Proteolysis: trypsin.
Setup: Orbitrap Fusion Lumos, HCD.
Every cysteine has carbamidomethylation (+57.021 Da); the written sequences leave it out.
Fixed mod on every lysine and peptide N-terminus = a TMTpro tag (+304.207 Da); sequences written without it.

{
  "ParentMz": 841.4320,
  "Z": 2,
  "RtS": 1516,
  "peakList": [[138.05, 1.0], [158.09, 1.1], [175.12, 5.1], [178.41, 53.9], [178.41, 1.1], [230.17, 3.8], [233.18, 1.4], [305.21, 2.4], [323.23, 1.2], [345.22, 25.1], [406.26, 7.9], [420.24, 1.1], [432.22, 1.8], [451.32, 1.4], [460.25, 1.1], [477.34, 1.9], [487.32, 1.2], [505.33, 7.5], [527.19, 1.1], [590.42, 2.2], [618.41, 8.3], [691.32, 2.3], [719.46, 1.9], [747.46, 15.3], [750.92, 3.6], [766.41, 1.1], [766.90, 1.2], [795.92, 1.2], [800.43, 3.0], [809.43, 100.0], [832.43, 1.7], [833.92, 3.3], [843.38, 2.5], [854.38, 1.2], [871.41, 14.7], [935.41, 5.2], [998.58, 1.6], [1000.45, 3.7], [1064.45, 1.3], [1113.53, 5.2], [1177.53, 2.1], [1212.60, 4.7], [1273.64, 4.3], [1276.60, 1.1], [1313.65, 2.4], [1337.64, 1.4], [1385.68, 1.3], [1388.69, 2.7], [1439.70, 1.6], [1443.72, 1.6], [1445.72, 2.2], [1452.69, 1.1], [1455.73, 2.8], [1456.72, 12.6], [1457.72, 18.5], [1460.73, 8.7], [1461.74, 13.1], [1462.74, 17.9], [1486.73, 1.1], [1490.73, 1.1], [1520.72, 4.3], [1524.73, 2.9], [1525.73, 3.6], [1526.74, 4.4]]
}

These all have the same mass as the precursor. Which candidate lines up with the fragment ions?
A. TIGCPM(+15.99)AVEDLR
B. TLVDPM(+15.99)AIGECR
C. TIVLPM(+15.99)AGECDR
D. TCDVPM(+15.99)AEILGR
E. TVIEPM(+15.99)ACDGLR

Which one? E, TVIEPM(+15.99)ACDGLR. Tally of matched b and y ions: 3 for A, 5 for B, 5 for C, 5 for D and 13 for E.

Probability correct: 99%
Fragment assignments:
y(1)-NH3	158.09
y(1)	175.12
cleaved tag	305.21
y(3)	345.22
b(1)	406.26
y(4)	460.25
a(2)	477.34
b(2)-H2O	487.32
b(2)	505.33
a(3)	590.42
b(3)	618.41
y(6)	691.32
a(4)	719.46
b(4)	747.46
precursor-CH4SO^2	809.43
precursor-H2O^2	832.43
y(8)-CH4SO	871.41
y(8)	935.41
b(7)-CH4SO	998.58
y(9)-CH4SO	1000.45
y(9)	1064.45
y(10)-CH4SO	1113.53
y(10)	1177.53
y(11)-CH4SO	1212.60
b(9)-CH4SO	1273.64
y(11)	1276.60
b(9)	1337.64